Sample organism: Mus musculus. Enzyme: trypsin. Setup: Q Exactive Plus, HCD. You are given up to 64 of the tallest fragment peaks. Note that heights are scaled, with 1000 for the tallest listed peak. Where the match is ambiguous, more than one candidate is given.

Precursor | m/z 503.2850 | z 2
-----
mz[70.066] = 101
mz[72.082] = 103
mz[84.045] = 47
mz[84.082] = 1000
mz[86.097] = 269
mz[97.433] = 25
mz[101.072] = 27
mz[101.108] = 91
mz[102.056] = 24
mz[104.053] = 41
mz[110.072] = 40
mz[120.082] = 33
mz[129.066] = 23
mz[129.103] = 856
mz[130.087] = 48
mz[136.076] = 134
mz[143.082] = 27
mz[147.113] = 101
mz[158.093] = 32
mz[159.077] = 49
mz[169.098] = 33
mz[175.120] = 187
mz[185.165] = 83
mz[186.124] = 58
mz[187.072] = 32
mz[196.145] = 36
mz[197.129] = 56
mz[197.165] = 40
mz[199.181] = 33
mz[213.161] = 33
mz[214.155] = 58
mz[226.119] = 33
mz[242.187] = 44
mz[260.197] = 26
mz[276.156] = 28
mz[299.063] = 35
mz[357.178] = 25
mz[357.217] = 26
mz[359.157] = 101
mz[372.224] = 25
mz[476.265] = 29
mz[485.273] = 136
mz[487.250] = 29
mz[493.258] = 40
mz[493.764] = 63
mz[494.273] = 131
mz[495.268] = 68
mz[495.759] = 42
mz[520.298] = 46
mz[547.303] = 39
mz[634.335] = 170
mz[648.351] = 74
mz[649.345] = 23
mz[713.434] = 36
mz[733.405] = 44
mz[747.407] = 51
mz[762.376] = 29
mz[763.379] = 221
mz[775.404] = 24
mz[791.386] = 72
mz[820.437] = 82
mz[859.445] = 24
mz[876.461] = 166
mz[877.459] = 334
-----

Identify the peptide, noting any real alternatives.
KGSVSALMGR
Confidence: 90%

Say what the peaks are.
175.120 y1; 476.265 y4; 547.303 y5; 634.335 y6; 733.405 y7; 820.437 y8; 877.459 y9; 186.124 b2; 372.224 b4; 158.093 y1-NH3; 859.445 y9-H2O; 169.098 b2-NH3; 101.108 a1; 494.273 precursor-H2O^2; 72.082 imm. V; 84.082 imm. K-NH3; 86.097 imm. L/I; 104.053 imm. M

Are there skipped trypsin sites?
1, on the C-terminal side of K1.

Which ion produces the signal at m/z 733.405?
The peak at m/z 733.405 belongs to y7, i.e. the last 7 residues (VSALMGR), charge 1+.

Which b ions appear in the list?
b2 and b4.